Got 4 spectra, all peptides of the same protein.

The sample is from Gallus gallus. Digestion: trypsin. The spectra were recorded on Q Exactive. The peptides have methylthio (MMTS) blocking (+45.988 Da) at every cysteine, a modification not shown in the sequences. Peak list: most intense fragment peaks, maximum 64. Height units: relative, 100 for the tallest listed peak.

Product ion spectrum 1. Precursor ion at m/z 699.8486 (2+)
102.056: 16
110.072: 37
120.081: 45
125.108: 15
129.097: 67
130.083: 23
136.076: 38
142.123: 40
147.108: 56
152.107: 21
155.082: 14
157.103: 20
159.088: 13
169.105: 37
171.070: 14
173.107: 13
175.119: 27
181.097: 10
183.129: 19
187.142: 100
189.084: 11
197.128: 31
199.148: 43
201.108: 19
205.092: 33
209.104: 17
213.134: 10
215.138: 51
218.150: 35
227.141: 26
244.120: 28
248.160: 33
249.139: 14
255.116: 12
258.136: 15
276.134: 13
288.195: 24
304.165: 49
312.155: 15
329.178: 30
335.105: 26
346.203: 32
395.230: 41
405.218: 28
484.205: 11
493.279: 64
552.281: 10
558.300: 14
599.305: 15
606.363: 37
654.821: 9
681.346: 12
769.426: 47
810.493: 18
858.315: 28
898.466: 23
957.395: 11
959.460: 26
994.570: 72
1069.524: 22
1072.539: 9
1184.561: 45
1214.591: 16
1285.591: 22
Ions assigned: y2 +AK at 218.150, y3 +Q at 346.203, y4 +F at 493.279, y5 +L at 606.363, y6 +Y at 769.426, y7 +E at 898.466, y9 +GN at 1069.524, y10 +D at 1184.561, y11 +T at 1285.591, b2 +LT at 215.138, y3-NH3 at 329.178, b2-H2O at 197.128, b3-H2O at 312.155, b5-NH3 at 484.205, a2 at 187.142, internal YLFQ at 552.281, imm(E) at 102.056, imm(F) at 120.081, imm(Y) at 136.076
Likeliest peptide: LTDGNEYLFQAK
Match probability: 99%

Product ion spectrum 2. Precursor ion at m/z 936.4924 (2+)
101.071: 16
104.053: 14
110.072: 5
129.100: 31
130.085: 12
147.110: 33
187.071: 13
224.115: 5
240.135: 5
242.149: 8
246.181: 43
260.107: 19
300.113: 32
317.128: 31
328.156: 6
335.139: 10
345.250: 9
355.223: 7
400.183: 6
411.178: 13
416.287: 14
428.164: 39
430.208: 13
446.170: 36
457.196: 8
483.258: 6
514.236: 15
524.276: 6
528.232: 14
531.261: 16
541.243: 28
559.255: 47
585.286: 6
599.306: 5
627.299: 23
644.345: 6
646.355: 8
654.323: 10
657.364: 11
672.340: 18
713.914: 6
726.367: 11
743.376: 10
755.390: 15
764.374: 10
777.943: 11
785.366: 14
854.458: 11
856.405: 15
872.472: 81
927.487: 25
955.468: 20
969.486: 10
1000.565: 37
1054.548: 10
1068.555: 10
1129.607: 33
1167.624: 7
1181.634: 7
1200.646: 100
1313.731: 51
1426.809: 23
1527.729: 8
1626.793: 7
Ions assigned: y1 +K at 147.110, y2 +V at 246.181, y3 +V at 345.250, y4 +A at 416.287, y8 at 872.472, y9 +K at 1000.565, y10 +E at 1129.607, y11 +A at 1200.646, y12 +I at 1313.731, y12^2+ at 657.364, y13 +L at 1426.809, y13^2+ at 713.914, y14^2+ +Q at 777.943, b2 +EG at 187.071, b4 +MQ at 446.170, b5 +L at 559.255, b6 +I at 672.340, b7 +A at 743.376, b14 at 1527.729, b14^2+ at 764.374, b15 +V at 1626.793, y1-NH3 at 130.085, y8-H2O at 854.458, b4-H2O at 428.164, b5-H2O at 541.243, b6-H2O at 654.323, a5 at 531.261, a6 at 644.345, precursor-H2O^2+ at 927.487, internal QL at 242.149, internal MQ at 260.107, internal GMQ at 317.128, internal PETE at 457.196, internal PETEA at 528.232, internal PETEAV at 627.299, imm(Q) at 101.071, imm(M) at 104.053
Likeliest peptide: EGMQLIAEKPETEAVVK
Match probability: 99%

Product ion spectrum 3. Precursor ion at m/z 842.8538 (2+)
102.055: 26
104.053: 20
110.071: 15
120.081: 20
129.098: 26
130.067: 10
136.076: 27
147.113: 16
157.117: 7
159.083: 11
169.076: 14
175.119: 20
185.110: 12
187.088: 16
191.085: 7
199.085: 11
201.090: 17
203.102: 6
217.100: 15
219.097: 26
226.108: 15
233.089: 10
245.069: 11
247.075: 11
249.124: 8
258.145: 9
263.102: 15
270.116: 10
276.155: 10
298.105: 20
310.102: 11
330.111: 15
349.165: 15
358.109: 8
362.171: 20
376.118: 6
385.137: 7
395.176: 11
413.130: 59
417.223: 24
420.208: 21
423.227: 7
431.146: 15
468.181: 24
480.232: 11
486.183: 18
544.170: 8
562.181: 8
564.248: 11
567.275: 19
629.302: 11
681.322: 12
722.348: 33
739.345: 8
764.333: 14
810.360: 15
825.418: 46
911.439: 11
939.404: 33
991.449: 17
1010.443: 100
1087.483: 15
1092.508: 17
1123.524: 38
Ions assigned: y1 +K at 147.113, y2 +E at 276.155, y4 +GS at 420.208, y5 +F at 567.275, y6 +N at 681.322, y7 +E at 810.360, y8 +E at 939.404, y9 +A at 1010.443, y10 +I at 1123.524, b5 at 562.181, y2-H2O at 258.145, b3-H2O at 298.105, b4-H2O at 413.130, b5-H2O at 544.170, a1 at 102.055, internal EDM-H2O at 358.109, internal EDM at 376.118, imm(M) at 104.053, imm(F) at 120.081
Likeliest peptide: EGEDMIAEENFGSEK
Match probability: 99%

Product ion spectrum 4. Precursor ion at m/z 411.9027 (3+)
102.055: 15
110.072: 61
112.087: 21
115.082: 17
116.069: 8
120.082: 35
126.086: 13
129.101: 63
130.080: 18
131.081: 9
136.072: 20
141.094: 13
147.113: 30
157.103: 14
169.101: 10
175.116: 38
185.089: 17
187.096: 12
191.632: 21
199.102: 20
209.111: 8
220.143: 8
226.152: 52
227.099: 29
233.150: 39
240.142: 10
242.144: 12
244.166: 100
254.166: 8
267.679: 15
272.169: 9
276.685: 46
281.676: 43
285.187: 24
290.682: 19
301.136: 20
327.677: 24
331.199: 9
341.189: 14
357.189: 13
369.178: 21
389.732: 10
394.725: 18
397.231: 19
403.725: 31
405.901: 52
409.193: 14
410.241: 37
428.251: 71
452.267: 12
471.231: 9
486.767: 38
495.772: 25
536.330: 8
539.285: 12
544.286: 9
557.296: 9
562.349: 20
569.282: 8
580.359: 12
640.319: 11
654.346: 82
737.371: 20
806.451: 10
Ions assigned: y1 +K at 147.113, y2 +P at 244.166, y3 +S at 331.199, y4 +P at 428.251, y5 +E at 557.296, y6 +P at 654.346, y6^2+ at 327.677, b3^2+ +RKP at 191.632, b5 +PT at 580.359, b5^2+ at 290.682, b7 +PE at 806.451, b7^2+ at 403.725, b9^2+ +PS at 495.772, y1-H2O at 129.101, y4-H2O at 410.241, y5-H2O at 539.285, b5-H2O at 562.349, b5-H2O^2+ at 281.676, b7-H2O^2+ at 394.725, b9-H2O^2+ at 486.767, precursor-H2O^3+ at 405.901, imm(E) at 102.055, imm(R-NH3) at 112.087
Likeliest peptide: RKPPTPEPSPK
Match probability: 99%

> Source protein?
Spectrin beta chain (SPTBN1, A0A1D5PJY1).